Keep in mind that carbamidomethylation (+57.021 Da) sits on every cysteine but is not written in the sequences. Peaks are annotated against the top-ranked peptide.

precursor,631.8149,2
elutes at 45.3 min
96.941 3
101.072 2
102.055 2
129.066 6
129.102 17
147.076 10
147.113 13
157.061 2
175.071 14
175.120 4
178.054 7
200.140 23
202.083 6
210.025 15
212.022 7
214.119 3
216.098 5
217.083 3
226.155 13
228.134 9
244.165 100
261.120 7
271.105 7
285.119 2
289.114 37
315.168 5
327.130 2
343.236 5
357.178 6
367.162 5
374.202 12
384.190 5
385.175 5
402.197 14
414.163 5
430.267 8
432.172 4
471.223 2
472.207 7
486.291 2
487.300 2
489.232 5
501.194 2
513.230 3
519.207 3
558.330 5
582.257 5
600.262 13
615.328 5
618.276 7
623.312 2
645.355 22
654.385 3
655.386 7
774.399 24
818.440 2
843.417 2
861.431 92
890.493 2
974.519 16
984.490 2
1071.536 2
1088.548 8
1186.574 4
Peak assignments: {"imm. Q": 101.07, "imm. E": 102.06, "y1-H2O": 129.10, "a2": 147.08, "y1": 147.11, "b2-H2O": 157.06, "b2": 175.07, "internal NL-CO": 200.14, "internal SN": 202.08, "internal SQ": 216.10, "internal SE": 217.08, "y2-H2O": 226.16, "internal NL": 228.13, "y2": 244.17, "a3": 261.12, "b3-H2O": 271.11, "b3": 289.11, "internal SNL": 315.17, "y3": 343.24, "a4": 374.20, "b4-H2O": 384.19, "b4-NH3": 385.18, "b4": 402.20, "y4": 430.27, "internal SESQ": 432.17, "b5-H2O": 471.22, "b5-NH3": 472.21, "b5": 489.23, "y5": 558.33, "b6-H2O": 600.26, "b6": 618.28, "y6": 645.36, "y7": 774.40, "y8-H2O": 843.42, "y8": 861.43, "y9": 974.52, "y10-NH3": 1071.54, "y10": 1088.55}
Candidate: SSNLSESQSVPK (prob. 0.99)
PTMs: none; Formula: C51H87N15O22; Precursor mass error: +0.2 ppm; Share of listed intensity explained: 83%; Bonds covered: 10 of 11; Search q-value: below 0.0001; Species: Drosophila melanogaster; Observed mass: 1261.615 Da

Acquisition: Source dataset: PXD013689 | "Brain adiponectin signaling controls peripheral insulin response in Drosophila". The biological source of the sample is Drosophila melanogaster. Sample conditions: material: whole larvae lysate; extract: anti-Myc immunoprecipitation. Protein cleavage by trypsin. Spectra were acquired on Q Exactive.